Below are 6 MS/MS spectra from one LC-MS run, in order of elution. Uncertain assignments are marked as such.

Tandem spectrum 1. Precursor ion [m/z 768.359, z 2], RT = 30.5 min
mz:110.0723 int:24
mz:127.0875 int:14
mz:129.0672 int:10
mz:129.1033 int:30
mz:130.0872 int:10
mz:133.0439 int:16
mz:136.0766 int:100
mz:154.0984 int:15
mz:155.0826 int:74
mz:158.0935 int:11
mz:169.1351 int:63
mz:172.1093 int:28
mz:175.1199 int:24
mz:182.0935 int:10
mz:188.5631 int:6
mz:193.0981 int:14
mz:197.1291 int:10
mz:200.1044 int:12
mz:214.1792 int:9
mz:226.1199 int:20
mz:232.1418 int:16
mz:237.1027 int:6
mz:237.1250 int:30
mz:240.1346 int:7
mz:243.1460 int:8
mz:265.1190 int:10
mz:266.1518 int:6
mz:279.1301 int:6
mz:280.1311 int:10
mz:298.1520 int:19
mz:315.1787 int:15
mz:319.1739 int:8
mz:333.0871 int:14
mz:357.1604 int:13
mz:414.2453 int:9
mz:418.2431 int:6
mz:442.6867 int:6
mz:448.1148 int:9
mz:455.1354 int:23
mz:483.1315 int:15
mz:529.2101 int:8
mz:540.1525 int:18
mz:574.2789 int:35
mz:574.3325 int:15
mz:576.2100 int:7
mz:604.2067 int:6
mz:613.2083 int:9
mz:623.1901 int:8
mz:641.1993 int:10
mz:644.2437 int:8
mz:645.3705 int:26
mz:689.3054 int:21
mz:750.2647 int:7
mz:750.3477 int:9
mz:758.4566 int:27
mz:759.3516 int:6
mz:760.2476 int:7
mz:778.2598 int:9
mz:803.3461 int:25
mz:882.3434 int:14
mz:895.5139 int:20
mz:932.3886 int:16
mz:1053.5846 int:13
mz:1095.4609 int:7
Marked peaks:
m/z 110.0723: immonium H
m/z 158.0935: y1-NH3
m/z 175.1199: y1
m/z 232.1418: y2
m/z 319.1739: y3
m/z 418.2431: y4
m/z 455.1354: a4
m/z 483.1315: b4
m/z 540.1525: b5
m/z 574.3325: y6
m/z 613.2083: a6
m/z 623.1901: b6-H2O
m/z 641.1993: b6
m/z 645.3705: y7
m/z 750.2647: a7
m/z 758.4566: y8
m/z 759.3516: parent-H2O²⁺
m/z 760.2476: b7-H2O
m/z 778.2598: b7
m/z 895.5139: y9
m/z 1053.5846: y11
Best candidate: C(+39.99)DSHGTHLAGVVSGR
Reliability: 70%
Other possibilities: none of these [30%]

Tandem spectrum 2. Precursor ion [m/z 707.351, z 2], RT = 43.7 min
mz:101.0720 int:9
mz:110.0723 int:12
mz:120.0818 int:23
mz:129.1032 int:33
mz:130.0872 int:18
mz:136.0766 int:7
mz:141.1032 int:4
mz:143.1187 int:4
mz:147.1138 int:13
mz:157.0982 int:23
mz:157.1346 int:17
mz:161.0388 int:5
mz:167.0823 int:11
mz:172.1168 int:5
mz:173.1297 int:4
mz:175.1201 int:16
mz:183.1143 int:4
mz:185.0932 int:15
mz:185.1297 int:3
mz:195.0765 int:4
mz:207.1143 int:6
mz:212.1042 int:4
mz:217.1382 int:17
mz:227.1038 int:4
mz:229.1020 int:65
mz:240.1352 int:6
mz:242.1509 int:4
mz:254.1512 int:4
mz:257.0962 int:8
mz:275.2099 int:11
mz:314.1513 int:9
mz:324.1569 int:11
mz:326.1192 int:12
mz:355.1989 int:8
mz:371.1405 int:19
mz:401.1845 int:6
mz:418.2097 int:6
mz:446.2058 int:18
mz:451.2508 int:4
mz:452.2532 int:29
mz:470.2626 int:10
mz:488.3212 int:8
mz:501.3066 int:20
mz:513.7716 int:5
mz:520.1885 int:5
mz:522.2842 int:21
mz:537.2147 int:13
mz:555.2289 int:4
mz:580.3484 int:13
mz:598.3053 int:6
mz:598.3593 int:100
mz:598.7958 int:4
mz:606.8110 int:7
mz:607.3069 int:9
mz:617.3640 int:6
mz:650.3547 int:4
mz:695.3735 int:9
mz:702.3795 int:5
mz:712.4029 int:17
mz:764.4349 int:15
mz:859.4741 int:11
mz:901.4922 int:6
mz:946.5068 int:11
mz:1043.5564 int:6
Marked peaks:
m/z 120.0818: immonium F
m/z 129.1032: y1-H2O
m/z 130.0872: y1-NH3
m/z 147.1138: y1
m/z 157.0982: int. PS-CO
m/z 167.0823: int. PS-H2O
m/z 185.0932: int. PS
m/z 212.1042: int. NP
m/z 227.1038: int. PE
m/z 229.1020: a2
m/z 257.0962: b2
m/z 275.2099: y2
m/z 324.1569: int. PPE
m/z 355.1989: int. PEK
m/z 371.1405: b3
m/z 446.2058: int. NPSF
m/z 452.2532: int. PPEK
m/z 501.3066: y4
m/z 513.7716: y9-NH3²⁺
m/z 522.2842: y9²⁺
m/z 537.2147: b5-H2O
m/z 555.2289: b5
m/z 580.3484: y5-H2O
m/z 598.3593: y5
m/z 695.3735: y6-NH3
m/z 712.4029: y6
m/z 859.4741: y7
m/z 946.5068: y8
m/z 1043.5564: y9
Best candidate: C(+39.99)LNPSFNPPEKK
Reliability: 75%
Other possibilities: none of these [25%]

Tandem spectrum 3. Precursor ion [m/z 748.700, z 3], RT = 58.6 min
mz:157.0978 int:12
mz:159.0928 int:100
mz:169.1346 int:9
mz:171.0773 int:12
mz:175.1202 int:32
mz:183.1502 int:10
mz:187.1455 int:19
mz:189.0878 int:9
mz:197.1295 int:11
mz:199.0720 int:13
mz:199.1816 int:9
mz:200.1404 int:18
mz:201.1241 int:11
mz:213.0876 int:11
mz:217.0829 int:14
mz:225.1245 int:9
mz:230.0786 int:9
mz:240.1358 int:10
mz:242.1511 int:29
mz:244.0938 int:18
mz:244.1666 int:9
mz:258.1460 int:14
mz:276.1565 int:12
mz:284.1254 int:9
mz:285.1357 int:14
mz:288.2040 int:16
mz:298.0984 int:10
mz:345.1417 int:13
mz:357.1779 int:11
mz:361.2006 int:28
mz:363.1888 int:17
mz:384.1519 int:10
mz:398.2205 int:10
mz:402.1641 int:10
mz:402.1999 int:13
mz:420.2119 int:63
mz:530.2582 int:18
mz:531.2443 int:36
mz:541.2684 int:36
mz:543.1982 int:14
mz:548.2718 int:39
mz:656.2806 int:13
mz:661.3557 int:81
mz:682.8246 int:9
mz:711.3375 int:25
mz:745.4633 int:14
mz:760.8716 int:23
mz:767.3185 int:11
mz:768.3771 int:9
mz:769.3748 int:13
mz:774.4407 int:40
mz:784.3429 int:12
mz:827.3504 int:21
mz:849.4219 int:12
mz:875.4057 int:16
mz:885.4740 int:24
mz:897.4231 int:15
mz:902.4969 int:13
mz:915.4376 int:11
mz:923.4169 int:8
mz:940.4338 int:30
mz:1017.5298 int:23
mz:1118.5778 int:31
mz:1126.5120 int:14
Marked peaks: none made
Best candidate: no peptide assigned

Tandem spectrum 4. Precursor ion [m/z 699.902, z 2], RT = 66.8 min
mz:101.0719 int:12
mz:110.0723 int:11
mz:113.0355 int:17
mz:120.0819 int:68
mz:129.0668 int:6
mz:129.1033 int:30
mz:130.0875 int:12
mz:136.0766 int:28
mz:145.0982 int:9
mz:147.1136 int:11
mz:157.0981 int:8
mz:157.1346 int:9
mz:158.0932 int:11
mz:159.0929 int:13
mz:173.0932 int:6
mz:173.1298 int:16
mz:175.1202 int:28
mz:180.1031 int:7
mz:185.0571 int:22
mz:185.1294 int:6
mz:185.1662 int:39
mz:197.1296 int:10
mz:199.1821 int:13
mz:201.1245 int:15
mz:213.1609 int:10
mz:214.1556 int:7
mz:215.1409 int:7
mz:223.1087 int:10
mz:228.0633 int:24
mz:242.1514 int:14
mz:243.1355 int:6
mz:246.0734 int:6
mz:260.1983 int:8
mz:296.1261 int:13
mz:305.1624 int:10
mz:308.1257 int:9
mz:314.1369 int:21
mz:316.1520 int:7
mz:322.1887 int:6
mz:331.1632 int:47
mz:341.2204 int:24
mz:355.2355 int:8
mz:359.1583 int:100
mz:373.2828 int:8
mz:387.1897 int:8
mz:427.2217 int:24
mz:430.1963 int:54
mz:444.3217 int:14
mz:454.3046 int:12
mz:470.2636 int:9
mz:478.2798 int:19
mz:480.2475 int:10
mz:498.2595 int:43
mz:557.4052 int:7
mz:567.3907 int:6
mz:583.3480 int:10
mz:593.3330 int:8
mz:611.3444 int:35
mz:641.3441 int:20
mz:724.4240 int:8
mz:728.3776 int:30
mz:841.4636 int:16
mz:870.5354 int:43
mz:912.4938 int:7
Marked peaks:
m/z 129.1033: y1-H2O
m/z 130.0875: y1-NH3
m/z 147.1136: y1
m/z 228.0633: b2-H2O
m/z 246.0734: b2
m/z 260.1983: y2
m/z 296.1261: int. PSE-H2O
m/z 314.1369: int. PSE
m/z 331.1632: a3
m/z 359.1583: b3
m/z 373.2828: y3
m/z 427.2217: int. PSEL
m/z 430.1963: b4
m/z 444.3217: y4
m/z 498.2595: int. PSELA
m/z 557.4052: y5
m/z 611.3444: int. PSELAL
m/z 870.5354: y8
Best candidate: (+43.01)-SDLAVPSELALLK
Reliability: 90%
Elemental formula: C62H107N15O21; Intensity explained: 44%; From protein: Galectin-3-binding protein (LGALS3BP, Q08380); Species: Homo sapiens

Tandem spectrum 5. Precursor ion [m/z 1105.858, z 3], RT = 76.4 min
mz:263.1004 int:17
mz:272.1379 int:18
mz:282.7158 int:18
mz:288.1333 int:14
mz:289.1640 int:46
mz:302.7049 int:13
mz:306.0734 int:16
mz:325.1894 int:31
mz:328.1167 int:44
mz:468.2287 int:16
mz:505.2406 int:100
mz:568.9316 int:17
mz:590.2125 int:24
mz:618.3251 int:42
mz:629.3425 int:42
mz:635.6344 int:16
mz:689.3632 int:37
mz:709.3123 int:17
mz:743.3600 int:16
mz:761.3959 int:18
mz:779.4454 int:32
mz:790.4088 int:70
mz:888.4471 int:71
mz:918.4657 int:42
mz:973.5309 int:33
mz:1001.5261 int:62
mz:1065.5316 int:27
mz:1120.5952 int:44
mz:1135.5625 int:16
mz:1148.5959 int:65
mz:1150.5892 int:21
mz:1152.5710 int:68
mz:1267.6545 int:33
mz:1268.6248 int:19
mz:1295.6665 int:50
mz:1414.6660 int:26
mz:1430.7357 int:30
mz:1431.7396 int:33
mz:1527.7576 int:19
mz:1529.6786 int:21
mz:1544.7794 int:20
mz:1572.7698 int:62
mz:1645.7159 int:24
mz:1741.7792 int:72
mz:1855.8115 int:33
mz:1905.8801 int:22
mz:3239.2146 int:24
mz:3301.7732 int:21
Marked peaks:
m/z 272.1379: y2-NH3
m/z 289.1640: y2
m/z 328.1167: int. PDD
m/z 505.2406: y4
m/z 590.2125: int. PDDFD
m/z 618.3251: y5
m/z 629.3425: b5
m/z 689.3632: y6
m/z 743.3600: b6-NH3
m/z 790.4088: y7
m/z 888.4471: b7
m/z 918.4657: y8
m/z 973.5309: a8
m/z 1001.5261: b8
m/z 1065.5316: y9
m/z 1120.5952: a9
m/z 1148.5959: b9
m/z 1152.5710: y10
m/z 1295.6665: b10
m/z 1414.6660: y12
m/z 1529.6786: y13
m/z 1544.7794: a12
m/z 1572.7698: b12
m/z 1741.7792: y15
m/z 1855.8115: y16
Best candidate: RFPVEMQIFFYNPDDFDSFQTAISENR picked at isotope +2
Reliability: 99%
Elemental formula: C151H213N37O46S; Intensity explained: 70%; From protein: Receptor-type tyrosine-protein phosphatase gamma (PTPRG, P23470); Species: Homo sapiens

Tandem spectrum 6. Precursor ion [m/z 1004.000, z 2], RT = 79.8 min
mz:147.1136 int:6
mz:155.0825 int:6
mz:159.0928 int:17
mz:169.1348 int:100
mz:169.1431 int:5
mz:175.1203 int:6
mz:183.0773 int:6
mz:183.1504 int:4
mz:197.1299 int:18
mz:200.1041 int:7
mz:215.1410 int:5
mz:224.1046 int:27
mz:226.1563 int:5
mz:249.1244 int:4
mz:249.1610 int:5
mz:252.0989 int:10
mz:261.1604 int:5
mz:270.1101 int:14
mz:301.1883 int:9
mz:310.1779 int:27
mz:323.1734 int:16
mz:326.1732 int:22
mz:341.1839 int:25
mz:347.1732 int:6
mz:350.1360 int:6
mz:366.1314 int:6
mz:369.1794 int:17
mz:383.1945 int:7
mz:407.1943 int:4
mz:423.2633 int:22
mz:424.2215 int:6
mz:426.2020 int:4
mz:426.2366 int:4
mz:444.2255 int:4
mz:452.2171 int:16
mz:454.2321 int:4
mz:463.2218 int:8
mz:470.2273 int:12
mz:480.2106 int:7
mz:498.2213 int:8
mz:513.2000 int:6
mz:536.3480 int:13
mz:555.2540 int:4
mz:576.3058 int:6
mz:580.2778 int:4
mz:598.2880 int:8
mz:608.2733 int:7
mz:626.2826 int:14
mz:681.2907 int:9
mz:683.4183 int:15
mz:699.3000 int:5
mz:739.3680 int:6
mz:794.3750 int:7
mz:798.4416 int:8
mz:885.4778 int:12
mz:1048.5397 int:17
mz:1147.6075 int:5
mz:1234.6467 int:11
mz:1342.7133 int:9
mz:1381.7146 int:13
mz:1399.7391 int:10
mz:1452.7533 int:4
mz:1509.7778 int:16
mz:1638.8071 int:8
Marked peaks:
m/z 147.1136: y1
m/z 252.0989: b3-H2O
m/z 270.1101: b3
m/z 310.1779: y2
m/z 326.1732: int. PVE
m/z 341.1839: a4
m/z 350.1360: int. SDF
m/z 366.1314: int. YSD
m/z 369.1794: b4
m/z 383.1945: int. GPVE
m/z 423.2633: y3
m/z 454.2321: int. PVEGA
m/z 463.2218: int. SDFL
m/z 470.2273: a5
m/z 480.2106: b5-H2O
m/z 498.2213: b5
m/z 513.2000: int. YSDF
m/z 536.3480: y4
m/z 598.2880: a7
m/z 608.2733: b7-H2O
m/z 626.2826: b7
m/z 683.4183: y5
m/z 798.4416: y6
m/z 885.4778: y7
m/z 1048.5397: y8
m/z 1147.6075: y9
m/z 1234.6467: y10
m/z 1381.7146: y11
m/z 1452.7533: y12
m/z 1509.7778: y13
m/z 1638.8071: y14
Best candidate: N(+0.98)GPVEGAFSVYSDFLLYK
Reliability: 98%
Elemental formula: C95H135N19O29; Intensity explained: 50%; From protein: Cathepsin B (CTSB, P07858); Species: Homo sapiens

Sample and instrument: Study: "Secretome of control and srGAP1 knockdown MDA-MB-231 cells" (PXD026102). Species: Homo sapiens. Recorded for this sample: strain: MDA-MB-231; material: conditioned medium (secretome); health: breast cancer; time: 48 h conditioning. The protease used was trypsin. Instrument for these spectra: Q Exactive HF.